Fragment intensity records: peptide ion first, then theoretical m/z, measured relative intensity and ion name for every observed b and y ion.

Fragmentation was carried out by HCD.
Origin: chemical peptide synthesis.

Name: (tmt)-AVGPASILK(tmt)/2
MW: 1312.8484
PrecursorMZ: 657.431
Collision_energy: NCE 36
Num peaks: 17
301.21 999 b(1)+
376.28 639 y(1)+
400.28 879 b(2)+
429.29 40 y(6)++
457.30 470 b(3)+
489.36 519 y(2)+
554.35 30 b(4)+
602.44 200 y(3)+
625.39 190 b(5)+
689.48 310 y(4)+
712.42 310 b(6)+
760.51 90 y(5)+
825.50 250 b(7)+
857.57 500 y(6)+
914.59 999 y(7)+
938.59 260 b(8)+
1013.66 549 y(8)+

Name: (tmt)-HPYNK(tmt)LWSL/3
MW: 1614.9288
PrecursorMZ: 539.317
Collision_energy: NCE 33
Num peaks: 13
110.07 23 H immonium
132.10 93 y(1)+
219.13 163 y(2)+
314.18 46 b(3)++
367.23 999 b(1)+
371.20 93 b(4)++
549.83 372 b(5)++
606.37 674 b(6)++
625.36 23 y(8)++
699.41 139 b(7)++
742.92 46 b(8)++
875.56 23 y(5)+
989.60 46 y(6)+

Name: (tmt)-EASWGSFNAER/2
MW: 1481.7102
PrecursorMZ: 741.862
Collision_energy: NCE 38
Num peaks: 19
175.12 999 y(1)+
304.16 69 y(2)+
359.21 666 b(1)+
375.20 103 y(3)+
430.25 321 b(2)+
517.28 390 b(3)+
636.31 46 y(5)+
703.36 115 b(4)+
723.34 57 y(6)+
760.38 207 b(5)+
780.36 161 y(7)+
847.41 264 b(6)+
966.44 115 y(8)+
994.48 69 b(7)+
1053.47 115 y(9)+
1108.53 92 b(8)+
1124.51 218 y(10)+
1179.56 34 b(9)+
1308.61 69 b(10)+

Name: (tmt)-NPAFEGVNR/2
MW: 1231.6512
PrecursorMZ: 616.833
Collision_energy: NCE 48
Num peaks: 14
175.12 629 y(1)+
289.16 90 y(2)+
344.21 999 b(1)+
388.23 30 y(3)+
441.27 150 b(2)+
445.25 420 y(4)+
512.30 390 b(3)+
574.29 70 y(5)+
659.37 160 b(4)+
721.36 70 y(6)+
788.41 80 b(5)+
792.40 40 y(7)+
845.44 100 b(6)+
889.45 140 y(8)+

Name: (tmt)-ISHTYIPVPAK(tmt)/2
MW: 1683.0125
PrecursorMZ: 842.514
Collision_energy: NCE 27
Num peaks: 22
343.25 170 b(1)+
376.28 130 y(1)+
430.29 120 b(2)+
447.31 10 y(2)+
472.77 20 b(6)++
544.37 699 y(3)+
567.35 130 b(3)+
627.87 20 y(9)++
643.43 20 y(4)+
668.39 170 b(4)+
671.39 40 y(10)++
740.49 999 y(5)+
831.46 320 b(5)+
853.57 170 y(6)+
944.54 639 b(6)+
1016.63 110 y(7)+
1041.59 20 b(7)+
1117.68 90 y(8)+
1140.66 210 b(8)+
1254.74 40 y(9)+
1308.75 20 b(10)+
1341.77 70 y(10)+

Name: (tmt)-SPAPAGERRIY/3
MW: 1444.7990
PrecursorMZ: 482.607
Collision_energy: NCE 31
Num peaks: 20
182.08 50 y(1)+
295.17 10 y(2)+
304.19 240 y(4)++
317.20 190 b(1)+
397.22 20 y(6)++
414.26 10 b(2)+
451.27 30 y(3)+
481.26 80 y(8)++
485.29 999 b(3)+
498.28 20 b(8)++
516.78 10 y(9)++
565.31 310 y(10)++
576.33 30 b(9)++
607.37 20 y(4)+
653.38 30 b(5)+
710.40 20 b(6)+
793.43 10 y(6)+
839.45 70 b(7)+
864.47 10 y(7)+
961.52 20 y(8)+

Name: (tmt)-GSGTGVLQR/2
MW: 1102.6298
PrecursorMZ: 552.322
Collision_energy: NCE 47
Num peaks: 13
175.12 929 y(1)+
287.19 90 b(1)+
303.18 90 y(2)+
374.22 40 b(2)+
416.26 70 y(3)+
431.25 80 b(3)+
532.29 150 b(4)+
572.35 50 y(5)+
589.31 999 b(5)+
688.38 549 b(6)+
730.42 50 y(7)+
801.47 80 b(7)+
817.45 70 y(8)+

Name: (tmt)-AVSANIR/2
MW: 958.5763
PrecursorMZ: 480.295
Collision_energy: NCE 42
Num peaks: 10
175.12 999 y(1)+
288.20 100 y(2)+
301.21 300 b(1)+
400.28 240 b(2)+
473.28 40 y(4)+
487.31 360 b(3)+
558.34 430 b(4)+
560.32 80 y(5)+
659.38 130 y(6)+
672.39 599 b(5)+

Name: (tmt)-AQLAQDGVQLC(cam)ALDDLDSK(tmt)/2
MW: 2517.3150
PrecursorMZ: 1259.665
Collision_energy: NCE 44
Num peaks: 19
301.21 609 b(1)+
376.28 160 y(1)+
429.27 999 b(2)+
463.31 539 y(2)+
542.35 440 b(3)+
578.33 90 y(3)+
613.39 300 b(4)+
691.42 120 y(4)+
741.45 110 b(5)+
806.45 80 y(5)+
856.47 270 b(6)+
913.49 200 b(7)+
921.47 50 y(6)+
1012.56 70 b(8)+
1034.56 20 y(7)+
1105.59 20 y(8)+
1140.62 50 b(9)+
1253.71 10 b(10)+
1265.62 10 y(9)+

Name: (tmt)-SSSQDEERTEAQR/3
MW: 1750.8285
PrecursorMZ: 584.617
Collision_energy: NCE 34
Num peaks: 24
175.12 370 y(1)+
302.66 20 y(5)++
303.18 30 y(2)+
317.20 50 b(1)+
374.21 220 y(3)+
380.71 240 y(6)++
404.23 50 b(2)+
445.23 839 y(7)++
491.27 90 b(3)+
503.26 80 y(4)+
509.75 999 y(8)++
567.26 60 y(9)++
574.77 130 b(8)++
604.30 210 y(5)+
619.32 110 b(4)+
625.30 30 b(9)++
674.81 30 y(11)++
689.82 300 b(10)++
718.32 70 y(12)++
725.34 200 b(11)++
734.35 569 b(5)+
789.37 370 b(12)++
863.39 240 b(6)+
992.44 50 b(7)+

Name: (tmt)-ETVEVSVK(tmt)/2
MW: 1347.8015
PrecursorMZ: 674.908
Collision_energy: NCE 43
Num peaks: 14
359.21 979 b(1)+
376.28 999 y(1)+
460.26 679 b(2)+
475.34 290 y(2)+
559.33 370 b(3)+
562.38 529 y(3)+
661.44 230 y(4)+
688.37 859 b(4)+
787.44 280 b(5)+
790.49 160 y(5)+
874.47 210 b(6)+
889.56 70 y(6)+
973.54 40 b(7)+
990.60 80 y(7)+

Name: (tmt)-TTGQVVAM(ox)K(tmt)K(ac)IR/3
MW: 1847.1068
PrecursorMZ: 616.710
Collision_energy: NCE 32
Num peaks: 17
175.12 140 y(1)+
288.20 10 y(2)+
331.22 40 b(1)+
408.29 20 y(4)++
432.27 20 b(2)+
458.31 10 y(3)+
489.29 20 b(3)+
517.32 20 y(6)++
566.86 10 y(7)++
616.39 999 y(8)++
695.91 10 b(9)++
708.93 20 y(10)++
716.41 60 b(5)+
759.46 20 y(11)++
780.96 20 b(10)++
837.50 50 b(11)++
886.52 10 b(7)+

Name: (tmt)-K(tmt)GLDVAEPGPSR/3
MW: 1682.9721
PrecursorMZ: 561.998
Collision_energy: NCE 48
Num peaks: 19
175.12 230 y(1)+
257.14 10 y(5)++
262.15 20 y(2)+
294.22 30 b(1)++
322.73 70 b(2)++
357.18 20 y(7)++
359.20 50 y(3)+
379.27 60 b(3)++
416.23 70 y(4)+
436.78 999 b(4)++
486.32 120 b(5)++
513.28 450 y(5)+
521.84 90 b(6)++
586.36 30 b(7)++
587.43 20 b(1)+
713.36 20 y(7)+
812.43 50 y(8)+
872.56 40 b(4)+
1097.56 10 y(11)+

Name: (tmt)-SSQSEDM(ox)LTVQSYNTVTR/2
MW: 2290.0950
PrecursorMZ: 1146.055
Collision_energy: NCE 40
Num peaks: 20
175.12 410 y(1)+
276.17 110 y(2)+
317.20 400 b(1)+
375.24 120 y(3)+
404.23 320 b(2)+
476.28 100 y(4)+
532.29 320 b(3)+
590.33 110 y(5)+
619.32 210 b(4)+
748.37 270 b(5)+
753.39 140 y(6)+
840.42 210 y(7)+
863.39 999 b(6)+
968.48 190 y(8)+
1010.43 70 b(7)+
1067.55 340 y(9)+
1123.51 60 b(8)+
1168.60 240 y(10)+
1224.56 40 b(9)+
1281.68 200 y(11)+